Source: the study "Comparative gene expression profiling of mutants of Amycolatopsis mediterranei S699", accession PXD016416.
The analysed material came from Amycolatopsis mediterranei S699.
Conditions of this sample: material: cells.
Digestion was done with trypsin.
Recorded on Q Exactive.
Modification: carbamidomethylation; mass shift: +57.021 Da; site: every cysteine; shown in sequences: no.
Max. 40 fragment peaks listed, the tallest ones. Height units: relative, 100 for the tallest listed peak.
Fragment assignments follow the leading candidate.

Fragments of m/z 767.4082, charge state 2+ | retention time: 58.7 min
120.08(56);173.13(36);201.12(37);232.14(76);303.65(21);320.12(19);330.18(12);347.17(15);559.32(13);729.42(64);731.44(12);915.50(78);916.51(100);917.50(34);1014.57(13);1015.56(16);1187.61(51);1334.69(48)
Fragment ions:
915.50 → y8
232.14 → y2
729.42 → y7
120.08 → Imm-F
201.12 → b2
173.13 → a2
320.12 → internal-FGD
347.17 → y3
559.32 → y5
1014.57 → y9
330.18 → b3-H2O
Call: VTFGDVWGLLVDGR, 99%
Chemical formula: C71H108N18O20
Precursor error: +2.0 ppm
Matched intensity: 60%
Cleavages seen: 7 of 13
Protein: citrate synthase (unknown stereospecificity) (RAM_43385, A0A9R0UDN2)
Position in protein: 57-70
Protein's organism: Amycolatopsis mediterranei
Measured neutral mass: 1532.802 Da
Residues whose order the peaks leave open: V1-T2, F3-D5, G8-L9, L10-V11, G13-R14